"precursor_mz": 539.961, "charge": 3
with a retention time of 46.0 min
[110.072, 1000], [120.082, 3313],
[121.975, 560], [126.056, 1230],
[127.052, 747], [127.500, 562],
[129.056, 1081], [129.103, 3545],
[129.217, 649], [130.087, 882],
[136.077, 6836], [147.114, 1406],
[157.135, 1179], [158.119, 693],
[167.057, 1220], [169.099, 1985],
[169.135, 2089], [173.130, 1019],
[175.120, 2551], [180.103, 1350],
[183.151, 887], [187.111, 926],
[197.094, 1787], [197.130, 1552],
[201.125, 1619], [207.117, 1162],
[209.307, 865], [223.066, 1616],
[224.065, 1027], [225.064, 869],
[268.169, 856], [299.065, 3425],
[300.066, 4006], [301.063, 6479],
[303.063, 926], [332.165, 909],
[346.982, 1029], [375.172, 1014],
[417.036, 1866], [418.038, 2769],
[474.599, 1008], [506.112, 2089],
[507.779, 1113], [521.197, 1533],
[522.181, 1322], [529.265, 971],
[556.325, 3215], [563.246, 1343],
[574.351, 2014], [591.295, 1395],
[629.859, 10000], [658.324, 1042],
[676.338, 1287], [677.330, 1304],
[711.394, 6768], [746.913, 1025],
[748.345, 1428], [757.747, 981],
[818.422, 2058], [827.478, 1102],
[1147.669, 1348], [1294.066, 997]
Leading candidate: [+27.9949]-PAYFQRPENALKR
Estimated probability: 70%
Alternative assignments: something else (30%)
Measured neutral mass: 1616.861 Da
Peak annotations: [(120.082, "F immonium"), (126.056, "b1"), (136.077, "Y immonium"), (169.099, "a2"), (175.120, "y1"), (197.094, "b2"), (332.165, "a3"), (474.599, "y11+++"), (556.325, "y9++"), (629.859, "y10++"), (658.324, "b11++"), (711.394, "y11++"), (746.913, "y12++"), (827.478, "y7")]

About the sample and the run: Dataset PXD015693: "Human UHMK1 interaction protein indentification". Sample source (organism): Homo sapiens. Sample conditions: strain: HEK293T; material: cells; extract: anti-Flag M2 immunoprecipitate, SDS-PAGE gel; method: LCQ Classic ion trap MS/MS. The proteins underwent trypsin digestion. These are HCD spectra.